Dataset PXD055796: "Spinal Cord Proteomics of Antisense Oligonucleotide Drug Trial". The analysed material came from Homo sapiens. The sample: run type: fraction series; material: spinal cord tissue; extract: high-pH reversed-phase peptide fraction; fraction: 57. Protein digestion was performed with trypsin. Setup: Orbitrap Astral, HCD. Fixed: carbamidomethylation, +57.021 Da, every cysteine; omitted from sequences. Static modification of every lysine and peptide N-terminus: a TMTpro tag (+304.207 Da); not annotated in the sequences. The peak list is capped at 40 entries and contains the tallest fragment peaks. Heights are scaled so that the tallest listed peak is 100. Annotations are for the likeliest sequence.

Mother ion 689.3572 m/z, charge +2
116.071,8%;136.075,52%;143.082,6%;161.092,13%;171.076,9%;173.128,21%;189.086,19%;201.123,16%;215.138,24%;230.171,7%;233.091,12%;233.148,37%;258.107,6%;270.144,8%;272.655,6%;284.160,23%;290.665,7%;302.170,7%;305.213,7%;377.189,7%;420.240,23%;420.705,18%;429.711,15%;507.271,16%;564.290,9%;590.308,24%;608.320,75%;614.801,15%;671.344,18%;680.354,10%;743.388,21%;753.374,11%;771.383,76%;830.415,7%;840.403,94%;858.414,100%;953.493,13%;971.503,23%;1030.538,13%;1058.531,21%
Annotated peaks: 233.148 -> y2 +TL, 420.240 -> b1 +D, 507.271 -> b2 +S, 608.320 -> b3 +T, 771.383 -> b4 +Y, 858.414 -> b5 +S, 971.503 -> b6 +L, 1058.531 -> b7 +S, 215.138 -> y2-H2O, 302.170 -> y3-H2O, 590.308 -> b3-H2O, 753.374 -> b4-H2O, 840.403 -> b5-H2O, 953.493 -> b6-H2O, 743.388 -> a4, 830.415 -> a5, 1030.538 -> a7, 680.354 -> parent-H2O²⁺, 161.092 -> internal-ST-CO, 171.076 -> internal-ST-H2O, 173.128 -> internal-SL-CO, 189.086 -> internal-ST, 201.123 -> internal-SL, 136.075 -> Imm-Y, 305.213 -> tag ion
Candidates:
  DSTYSLSSTL (confidence 99%)
Modified residues: only the fixed ones | Calculated mass: 1376.6996 Da | Matched intensity: 81% | Backbone bonds with an ion: 8 of 9 | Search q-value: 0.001 | Residues the ladder does not order: T9-L10